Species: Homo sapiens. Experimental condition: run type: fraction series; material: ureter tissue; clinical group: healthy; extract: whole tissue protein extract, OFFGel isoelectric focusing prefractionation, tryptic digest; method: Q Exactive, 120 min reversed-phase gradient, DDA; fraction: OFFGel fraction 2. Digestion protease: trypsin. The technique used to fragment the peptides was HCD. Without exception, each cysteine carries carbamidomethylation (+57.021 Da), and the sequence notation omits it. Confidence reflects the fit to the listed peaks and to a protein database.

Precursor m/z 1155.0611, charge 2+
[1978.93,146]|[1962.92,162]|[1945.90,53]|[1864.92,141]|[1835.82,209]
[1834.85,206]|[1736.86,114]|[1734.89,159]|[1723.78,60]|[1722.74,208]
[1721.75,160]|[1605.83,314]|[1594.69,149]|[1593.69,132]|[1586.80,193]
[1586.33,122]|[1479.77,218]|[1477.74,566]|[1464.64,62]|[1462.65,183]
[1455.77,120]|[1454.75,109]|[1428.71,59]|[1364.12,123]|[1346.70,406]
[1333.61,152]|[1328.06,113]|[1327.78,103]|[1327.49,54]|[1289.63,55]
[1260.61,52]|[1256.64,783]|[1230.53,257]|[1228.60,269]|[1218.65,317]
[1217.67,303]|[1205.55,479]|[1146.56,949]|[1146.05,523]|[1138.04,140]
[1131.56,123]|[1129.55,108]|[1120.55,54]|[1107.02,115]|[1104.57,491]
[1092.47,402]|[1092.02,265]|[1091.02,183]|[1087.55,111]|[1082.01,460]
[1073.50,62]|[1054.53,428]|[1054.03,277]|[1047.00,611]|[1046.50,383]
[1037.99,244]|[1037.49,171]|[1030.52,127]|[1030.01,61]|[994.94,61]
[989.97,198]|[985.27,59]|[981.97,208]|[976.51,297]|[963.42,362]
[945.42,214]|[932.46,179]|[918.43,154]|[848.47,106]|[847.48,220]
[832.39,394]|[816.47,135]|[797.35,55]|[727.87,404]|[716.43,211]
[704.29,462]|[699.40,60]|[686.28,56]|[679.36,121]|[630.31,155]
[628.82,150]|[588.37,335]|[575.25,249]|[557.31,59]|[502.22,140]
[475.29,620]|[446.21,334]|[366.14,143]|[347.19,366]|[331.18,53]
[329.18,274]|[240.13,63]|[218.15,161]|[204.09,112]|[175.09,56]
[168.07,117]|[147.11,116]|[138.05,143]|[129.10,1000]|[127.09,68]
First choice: AMKDEEKMELQEMQLKEAK
Match confidence: 0.50
Close rivals: AMKDEEKMEIQEMQLKEAK 0.50
The I/L forms fit the peaks equally well.
Annotated peaks for the leading candidate:
ion	m/z
y1-H2O	129.10
y1	147.11
a2	175.09
y2	218.15
y3-H2O	329.18
b3	331.18
y3	347.19
b4	446.21
y4	475.29
internal KDEE	502.22
b5	575.25
y5	588.37
b6-H2O	686.28
y6-NH3	699.40
b6	704.29
y6	716.43
b13++	797.35
b7	832.39
y7	847.48
y15++	932.46
b8-H2O	945.42
b8	963.42
y8	976.51
b16++	981.97
y16++	989.97
b17-H2O++	1037.49
b17-NH3++	1037.99
b17++	1046.50
b17++ 13C	1047.00
y17++	1054.03
y17++ 13C	1054.53
b18-NH3++	1073.50
b18++	1082.01
y9-NH3	1087.55
b9	1092.47
y9	1104.57
p-H2O++	1146.05
p-NH3++	1146.56
b10	1205.55
y10	1217.67
b11	1333.61
y11	1346.70
b12	1462.65
y12	1477.74
b13	1593.69
b13 13C	1594.69
y13	1605.83
b14	1721.75
b14 13C	1722.74
y14	1734.89
b15	1834.85
b16-NH3	1945.90
b16	1962.92
y16	1978.93